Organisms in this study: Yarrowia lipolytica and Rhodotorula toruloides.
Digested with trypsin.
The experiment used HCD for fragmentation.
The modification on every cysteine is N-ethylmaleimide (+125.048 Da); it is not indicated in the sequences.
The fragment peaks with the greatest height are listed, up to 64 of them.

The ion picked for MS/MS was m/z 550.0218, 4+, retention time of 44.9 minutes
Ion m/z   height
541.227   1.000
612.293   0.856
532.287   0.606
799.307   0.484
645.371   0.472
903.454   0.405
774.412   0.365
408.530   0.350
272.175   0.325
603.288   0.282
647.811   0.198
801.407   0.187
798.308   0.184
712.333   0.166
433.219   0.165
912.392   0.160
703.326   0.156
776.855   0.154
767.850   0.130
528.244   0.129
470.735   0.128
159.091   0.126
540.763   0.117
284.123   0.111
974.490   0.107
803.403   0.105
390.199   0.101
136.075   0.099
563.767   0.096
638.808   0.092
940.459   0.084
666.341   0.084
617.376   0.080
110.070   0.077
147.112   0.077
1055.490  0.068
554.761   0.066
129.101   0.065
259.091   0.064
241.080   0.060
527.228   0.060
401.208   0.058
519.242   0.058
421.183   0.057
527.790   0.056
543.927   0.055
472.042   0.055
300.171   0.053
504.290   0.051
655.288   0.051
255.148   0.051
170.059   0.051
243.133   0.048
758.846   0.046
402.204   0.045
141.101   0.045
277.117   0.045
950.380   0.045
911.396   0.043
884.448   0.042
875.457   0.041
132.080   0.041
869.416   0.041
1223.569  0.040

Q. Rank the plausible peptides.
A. RFEVLEEAPADHHYINEK - 0.99

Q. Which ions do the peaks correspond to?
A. 110.070 [imm. H], 129.101 [y_1-H2O], 136.075 [imm. Y], 147.112 [y_1], 241.080 [internal EE-H2O], 243.133 [internal LE], 259.091 [internal EE], 277.117 [internal FE], 284.123 [internal PAD], 390.199 [y_3], 402.204 [y_6²⁺], 408.530 [y_10³⁺], 421.183 [internal PADH], 433.219 [b_3], 470.735 [y_7²⁺], 504.290 [a_4], 519.242 [y_8-H2O²⁺], 528.244 [y_8²⁺], 532.287 [b_4], 554.761 [y_9-H2O²⁺], 563.767 [y_9²⁺], 612.293 [y_10²⁺], 617.376 [a_5], 638.808 [y_11-H2O²⁺], 645.371 [b_5], 647.811 [y_11²⁺], 666.341 [y_5], 703.326 [y_12-H2O²⁺], 712.333 [y_12²⁺], 767.850 [y_13-H2O²⁺], 774.412 [b_6], 776.855 [y_13²⁺], 803.403 [y_6], 875.457 [a_7], 903.454 [b_7], 940.459 [y_7], 974.490 [b_8], 1055.490 [y_8], 1223.569 [y_10]